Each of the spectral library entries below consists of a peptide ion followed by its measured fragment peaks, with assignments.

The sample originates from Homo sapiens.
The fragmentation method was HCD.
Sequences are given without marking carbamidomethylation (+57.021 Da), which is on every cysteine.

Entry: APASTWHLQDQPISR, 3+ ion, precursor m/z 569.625
<peaks>
110.072 33 "Imm-H"
120.081 18
129.102 29
136.076 12
141.102 100 "a2"
159.092 18 "Imm-W"
169.097 61 "b2"
175.119 20 "y1"
199.180 21
209.139 11
244.092 12 "int QD"
262.151 12 "y2"
272.171 35
324.146 9 "int WH"
326.664 11
340.661 15
472.287 44 "y4"
488.248 10
512.222 9 "int STWH"
540.276 9
545.947 26 "y14^3"
547.291 41 "y9^2"
555.262 9
583.258 9
600.346 49 "y5"
640.331 15 "y10^2"
648.276 14
680.315 12 "int PASTWH"
690.856 10 "y11^2"
696.349 11
715.373 30 "y6"
734.370 42 "y12^2"
760.882 9 "y13-H2O^2"
766.413 11
769.889 57 "y13^2"
818.417 9 "y14^2"
843.431 49 "y7"
939.433 11
956.517 47 "y8"
1093.573 25 "y9"
</peaks>
Chance of being right: 99%